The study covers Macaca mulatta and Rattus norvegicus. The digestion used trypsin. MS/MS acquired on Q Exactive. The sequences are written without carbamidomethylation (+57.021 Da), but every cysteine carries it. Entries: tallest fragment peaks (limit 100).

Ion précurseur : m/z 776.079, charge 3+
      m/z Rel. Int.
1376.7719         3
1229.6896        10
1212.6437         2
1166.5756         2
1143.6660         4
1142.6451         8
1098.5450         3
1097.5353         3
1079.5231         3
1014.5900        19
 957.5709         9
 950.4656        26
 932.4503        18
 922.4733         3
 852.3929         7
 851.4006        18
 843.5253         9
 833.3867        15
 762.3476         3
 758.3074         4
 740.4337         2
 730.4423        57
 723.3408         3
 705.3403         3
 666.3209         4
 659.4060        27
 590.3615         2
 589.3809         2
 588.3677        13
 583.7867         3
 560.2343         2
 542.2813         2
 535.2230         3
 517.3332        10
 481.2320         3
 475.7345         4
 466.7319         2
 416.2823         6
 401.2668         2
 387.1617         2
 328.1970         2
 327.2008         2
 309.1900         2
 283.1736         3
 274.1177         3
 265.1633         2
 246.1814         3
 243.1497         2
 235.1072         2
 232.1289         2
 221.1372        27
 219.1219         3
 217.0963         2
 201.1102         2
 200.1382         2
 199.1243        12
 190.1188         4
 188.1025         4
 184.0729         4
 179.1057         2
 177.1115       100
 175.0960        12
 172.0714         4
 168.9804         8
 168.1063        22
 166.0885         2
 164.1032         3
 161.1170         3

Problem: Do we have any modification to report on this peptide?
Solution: None to report.

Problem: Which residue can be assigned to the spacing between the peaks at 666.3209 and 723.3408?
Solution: gap=57.0199; residue=glycine (G); residue mass=57.0215

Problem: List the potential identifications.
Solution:
* EQASHLGGAVFSGAGNIAAATGLVK | 0.99

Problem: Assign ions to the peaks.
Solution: int. GN (172.0714), int. FS-H2O (217.0963), int. FS (235.1072), y2 (246.1814), int. IAAA (327.2008), y4 (416.2823), b10-H2O 2+ (466.7319), b10 2+ (475.7345), y5 (517.3332), b5-H2O (535.2230), b12-H2O 2+ (583.7867), y6 (588.3677), y7 (659.4060), b6 (666.3209), b7-H2O (705.3403), b7 (723.3408), y8 (730.4423), b8-H2O (762.3476), b9-H2O (833.3867), y9 (843.5253), b9 (851.4006), a10 (922.4733), b10-H2O (932.4503), b10 (950.4656), y10 (957.5709), y11 (1014.5900), b11-H2O (1079.5231), b11 (1097.5353), b11 isotope (1098.5450), y13 (1142.6451), b12-H2O (1166.5756), y14-NH3 (1212.6437), y14 (1229.6896), y15 (1376.7719)

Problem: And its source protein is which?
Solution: Beta-synuclein (Sncb, Q63754, Rattus norvegicus), residues 61 to 85 (shared; other genes: 2).

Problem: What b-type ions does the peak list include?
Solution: b6, b7, b9, b10 and b11.

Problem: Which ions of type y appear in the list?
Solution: y2, y4, y5, y6, y7, y8, y9, y10, y11, y13, y14 and y15.

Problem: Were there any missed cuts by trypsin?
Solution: Zero.